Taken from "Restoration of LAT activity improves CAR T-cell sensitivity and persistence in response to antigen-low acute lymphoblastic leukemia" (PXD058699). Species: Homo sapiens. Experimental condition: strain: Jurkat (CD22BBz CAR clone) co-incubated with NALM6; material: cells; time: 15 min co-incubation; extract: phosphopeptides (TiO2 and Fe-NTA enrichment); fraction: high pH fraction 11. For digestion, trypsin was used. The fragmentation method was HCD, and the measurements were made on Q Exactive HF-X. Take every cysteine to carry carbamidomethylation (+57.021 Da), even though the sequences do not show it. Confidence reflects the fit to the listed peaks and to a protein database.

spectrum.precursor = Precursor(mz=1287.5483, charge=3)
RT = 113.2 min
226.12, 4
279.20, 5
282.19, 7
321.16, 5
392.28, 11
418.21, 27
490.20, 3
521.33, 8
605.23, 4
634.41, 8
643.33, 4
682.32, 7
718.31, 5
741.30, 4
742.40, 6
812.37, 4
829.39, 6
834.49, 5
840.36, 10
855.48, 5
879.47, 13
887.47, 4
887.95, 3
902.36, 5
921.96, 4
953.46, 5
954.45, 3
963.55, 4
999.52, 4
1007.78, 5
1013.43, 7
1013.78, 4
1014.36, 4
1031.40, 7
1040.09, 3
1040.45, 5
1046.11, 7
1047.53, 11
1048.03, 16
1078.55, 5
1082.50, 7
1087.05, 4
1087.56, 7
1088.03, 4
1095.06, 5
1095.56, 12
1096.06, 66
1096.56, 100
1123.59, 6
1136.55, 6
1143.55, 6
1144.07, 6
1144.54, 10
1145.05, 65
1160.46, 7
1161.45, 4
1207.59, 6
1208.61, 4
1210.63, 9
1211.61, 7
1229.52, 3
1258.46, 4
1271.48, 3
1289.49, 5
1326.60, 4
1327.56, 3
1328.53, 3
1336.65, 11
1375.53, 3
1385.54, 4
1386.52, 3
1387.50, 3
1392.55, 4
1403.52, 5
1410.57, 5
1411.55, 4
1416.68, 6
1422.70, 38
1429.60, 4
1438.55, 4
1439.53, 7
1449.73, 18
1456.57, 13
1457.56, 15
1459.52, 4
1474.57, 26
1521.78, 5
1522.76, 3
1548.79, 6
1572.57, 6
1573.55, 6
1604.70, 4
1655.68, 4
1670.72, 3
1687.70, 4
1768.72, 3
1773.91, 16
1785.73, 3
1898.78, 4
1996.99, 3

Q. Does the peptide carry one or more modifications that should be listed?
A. Yes. Reportable: oxidation on M4, phosphorylation on S7, phosphorylation on S19 and a SILAC label on K34.

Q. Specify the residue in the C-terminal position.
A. The residue is lysine (K).

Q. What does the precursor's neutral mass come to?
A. Applying (m/z − 1.00728) × 3 yields 3859.623 Da.

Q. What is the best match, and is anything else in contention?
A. VENM[Oxidation]DIS[Phospho]DEEEGGAPPPGS[Phospho]PQVLEEDEAELELQK[Label:2H(4)]
Confidence: 99%

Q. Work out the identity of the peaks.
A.
| m/z | ion |
|---|---|
| 226.12 | int. GAP |
| 279.20 | y(2) |
| 392.28 | y(3) |
| 490.20 | b(4) |
| 521.33 | y(4) |
| 605.23 | b(5) |
| 634.41 | y(5) |
| 718.31 | b(6) |
| 834.49 | y(7) |
| 887.47 | y(15)^2 |
| 902.36 | b(8)-H3PO4 |
| 921.96 | y(16)-H3PO4^2 |
| 963.55 | y(8) |
| 1031.40 | b(9)-H3PO4 |
| 1047.53 | y(19)-H3PO4^2 |
| 1048.03 | y(19)-H3PO4^2 isotope |
| 1078.55 | y(9) |
| 1096.06 | y(20)-H3PO4^2 |
| 1096.56 | y(20)-H3PO4^2 isotope |
| 1136.55 | y(20)-NH3^2 |
| 1145.05 | y(20)^2 |
| 1160.46 | b(10)-H3PO4 |
| 1207.59 | y(10) |
| 1289.49 | b(11)-H3PO4 |
| 1336.65 | y(11) |
| 1403.52 | b(13)-H3PO4 |
| 1449.73 | y(12) |
| 1474.57 | b(14)-H3PO4 |
| 1548.79 | y(13) |
| 1572.57 | b(14) |
| 1773.91 | y(15) |
| 1996.99 | y(18)-H3PO4 |

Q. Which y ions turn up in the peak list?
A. y2, y3, y4, y5, y7, y8, y9, y10, y11, y12, y13, y15 and y20.

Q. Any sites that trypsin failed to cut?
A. It has none.

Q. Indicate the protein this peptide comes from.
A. U4/U6.U5 tri-snRNP-associated protein 1 (SART1, O43290), residues 468 to 501.

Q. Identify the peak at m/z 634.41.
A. m/z 634.41 is identified as y(5), representing the last 5 residues (LELQK), charge 1+.